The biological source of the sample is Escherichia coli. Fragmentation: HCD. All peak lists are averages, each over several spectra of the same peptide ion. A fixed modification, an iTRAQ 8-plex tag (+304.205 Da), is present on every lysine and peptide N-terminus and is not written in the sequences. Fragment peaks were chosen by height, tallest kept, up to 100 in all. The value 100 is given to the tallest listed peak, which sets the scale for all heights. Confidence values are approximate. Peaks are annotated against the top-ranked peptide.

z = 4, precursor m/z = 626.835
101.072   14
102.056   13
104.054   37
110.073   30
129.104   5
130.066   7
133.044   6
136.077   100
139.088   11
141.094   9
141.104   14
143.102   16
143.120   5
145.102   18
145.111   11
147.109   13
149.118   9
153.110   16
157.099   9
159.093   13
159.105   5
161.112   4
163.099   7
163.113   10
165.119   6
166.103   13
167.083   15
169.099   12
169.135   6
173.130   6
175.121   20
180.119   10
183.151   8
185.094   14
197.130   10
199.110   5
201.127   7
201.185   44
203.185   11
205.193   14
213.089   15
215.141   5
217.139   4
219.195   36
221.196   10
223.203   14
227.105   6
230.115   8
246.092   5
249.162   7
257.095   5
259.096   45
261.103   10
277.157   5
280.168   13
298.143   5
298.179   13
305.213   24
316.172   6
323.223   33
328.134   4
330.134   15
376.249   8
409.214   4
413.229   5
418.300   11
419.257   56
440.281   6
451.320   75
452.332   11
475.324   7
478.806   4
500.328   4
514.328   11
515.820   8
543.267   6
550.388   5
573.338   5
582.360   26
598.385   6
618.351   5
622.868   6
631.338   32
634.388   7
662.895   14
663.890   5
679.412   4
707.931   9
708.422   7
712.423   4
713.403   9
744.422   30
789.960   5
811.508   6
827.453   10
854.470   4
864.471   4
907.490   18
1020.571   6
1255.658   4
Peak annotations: 451.320 = y(1) +K, 582.360 = y(2) +M, 713.403 = y(3) +M, 827.453 = y(4) +N, 1255.658 = y(8), 419.257 = b(1) +N, 631.338 = b(3) +PD, 744.422 = b(4) +L, 907.490 = b(5) +Y, 1020.571 = b(6) +L, 280.168 = PSL-H2O internal, 298.179 = PSL internal, 543.267 = PSLMN internal, 101.072 = imm. Q, 104.054 = imm. M, 136.077 = imm. Y, 305.213 = whole tag
Proposed sequence: NPDLYLTQPSLMNMMK
Confidence in the match: 99%
PTMs: only the fixed ones
Elemental formula: C96[13C]14H182N26[15N]2O31S3
Monoisotopic mass: 2503.3098 Da
Intensity explained: 36%
Organism: Escherichia coli